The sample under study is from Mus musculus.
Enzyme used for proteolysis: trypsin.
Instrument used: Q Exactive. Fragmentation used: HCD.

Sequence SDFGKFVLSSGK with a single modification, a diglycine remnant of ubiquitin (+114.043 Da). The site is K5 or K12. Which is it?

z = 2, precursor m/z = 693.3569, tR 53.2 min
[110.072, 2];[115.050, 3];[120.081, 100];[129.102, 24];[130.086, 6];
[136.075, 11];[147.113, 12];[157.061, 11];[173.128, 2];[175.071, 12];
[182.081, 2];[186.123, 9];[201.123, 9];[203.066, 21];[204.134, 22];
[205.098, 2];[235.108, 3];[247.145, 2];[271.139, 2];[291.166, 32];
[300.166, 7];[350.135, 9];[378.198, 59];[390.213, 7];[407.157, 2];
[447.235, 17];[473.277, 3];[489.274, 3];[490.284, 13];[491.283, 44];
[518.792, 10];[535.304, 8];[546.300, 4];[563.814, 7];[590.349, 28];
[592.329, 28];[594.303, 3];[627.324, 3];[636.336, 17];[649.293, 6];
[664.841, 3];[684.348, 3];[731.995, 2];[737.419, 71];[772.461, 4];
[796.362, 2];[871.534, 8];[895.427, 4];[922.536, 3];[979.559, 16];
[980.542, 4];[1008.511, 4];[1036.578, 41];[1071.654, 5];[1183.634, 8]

K5 is the modified position, so the peptide reads SDFGK(+114.04)FVLSSGK. y4 at 378.198, y5 at 491.283 and y7 at 737.419 will fit K5 but will not fit K12.

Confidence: confident, 99%
Peak labels: [(120.081, "immonium F"), (737.419, "y7"), (378.198, "y4"), (491.283, "y5"), (1036.578, "y9"), (291.166, "y3"), (590.349, "y6"), (592.329, "y10^2"), (129.102, "y1-H2O"), (204.134, "y2"), (203.066, "b2"), (447.235, "FGK(+114.04) internal"), (979.559, "y8"), (490.284, "y8^2"), (175.071, "a2"), (147.113, "y1"), (518.792, "y9^2"), (201.123, "LS internal"), (350.135, "b3"), (186.123, "y2-H2O"), (390.213, "K(+114.04)F internal"), (300.166, "GK(+114.04) internal"), (649.293, "b5"), (130.086, "y1-NH3"), (895.427, "b7"), (1008.511, "b8"), (546.300, "GK(+114.04)FV internal"), (684.348, "prec-H2O^2"), (594.303, "FGK(+114.04)F internal"), (407.157, "b4"), (247.145, "FV internal"), (205.098, "FG internal"), (796.362, "b6"), (173.128, "LS-CO internal")]